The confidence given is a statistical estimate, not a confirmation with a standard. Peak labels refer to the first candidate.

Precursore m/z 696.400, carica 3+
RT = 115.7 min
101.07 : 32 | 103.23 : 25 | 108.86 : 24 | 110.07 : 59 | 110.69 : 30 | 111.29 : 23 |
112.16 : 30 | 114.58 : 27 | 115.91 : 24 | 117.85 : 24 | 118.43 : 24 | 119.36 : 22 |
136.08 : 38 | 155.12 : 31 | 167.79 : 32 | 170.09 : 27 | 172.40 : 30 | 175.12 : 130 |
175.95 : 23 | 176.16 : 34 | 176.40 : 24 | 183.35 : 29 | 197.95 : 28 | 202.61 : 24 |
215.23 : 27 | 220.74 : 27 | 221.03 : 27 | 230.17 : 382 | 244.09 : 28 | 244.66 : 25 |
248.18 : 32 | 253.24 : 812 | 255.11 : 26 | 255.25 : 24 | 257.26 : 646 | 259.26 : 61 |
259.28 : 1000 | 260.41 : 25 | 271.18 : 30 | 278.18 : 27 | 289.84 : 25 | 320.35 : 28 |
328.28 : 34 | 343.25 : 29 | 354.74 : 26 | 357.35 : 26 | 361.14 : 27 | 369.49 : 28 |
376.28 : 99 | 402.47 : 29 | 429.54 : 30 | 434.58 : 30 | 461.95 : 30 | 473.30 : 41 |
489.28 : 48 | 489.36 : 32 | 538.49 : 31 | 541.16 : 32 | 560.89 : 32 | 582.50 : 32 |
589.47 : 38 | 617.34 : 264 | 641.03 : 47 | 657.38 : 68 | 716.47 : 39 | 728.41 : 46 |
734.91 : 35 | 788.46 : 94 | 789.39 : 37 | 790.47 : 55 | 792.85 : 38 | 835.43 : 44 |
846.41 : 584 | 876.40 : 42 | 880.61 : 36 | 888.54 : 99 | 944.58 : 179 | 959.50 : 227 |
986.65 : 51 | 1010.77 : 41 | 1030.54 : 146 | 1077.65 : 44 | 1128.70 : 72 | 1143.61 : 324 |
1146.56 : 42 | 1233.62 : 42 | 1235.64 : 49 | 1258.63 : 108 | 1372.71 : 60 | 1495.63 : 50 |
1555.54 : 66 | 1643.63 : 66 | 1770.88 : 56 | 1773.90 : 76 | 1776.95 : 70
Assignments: 175.12 (y1); 489.28 (y5); 617.34 (y6); 789.39 (y8); 846.41 (y9); 959.50 (y10); 1030.54 (y11); 1143.61 (y12); 1258.63 (y13); 716.47 (b2); 944.58 (b4); 1128.70 (b6); 271.18 (y2-NH3); 101.07 (Imm-Q); 230.17 (tag ion)
Ranking:
#1 [TMT6plex]-K[TMT6plex]EIDLAIGGDQGGSIR, secure, 99%
Mods: a TMT 6/10/11-plex tag on the N-terminus and a TMT 6/10/11-plex tag on K1 | Calculated mass: 2086.1788 Da | Backbone bonds with an ion: 10 of 15 | Measured neutral mass: 2086.178 Da | Order taken from the database: K1-E2, G9-D10, G12-I15

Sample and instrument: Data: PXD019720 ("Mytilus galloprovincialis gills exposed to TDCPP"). The sample was prepared from Mytilus galloprovincialis. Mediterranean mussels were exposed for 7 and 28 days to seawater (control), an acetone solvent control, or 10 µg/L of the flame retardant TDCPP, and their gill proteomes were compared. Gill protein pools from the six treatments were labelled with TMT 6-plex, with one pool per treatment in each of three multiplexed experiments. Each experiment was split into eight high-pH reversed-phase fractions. The sample: run type: fraction series; material: gills; mixed conditions: control, solvent control (acetone) and TDCPP 10 µg/L at 7 and 28 days; extract: high pH reversed-phase peptide fraction; fraction: fraction 4. Protease used: trypsin. The measurements were made on LTQ Orbitrap Elite.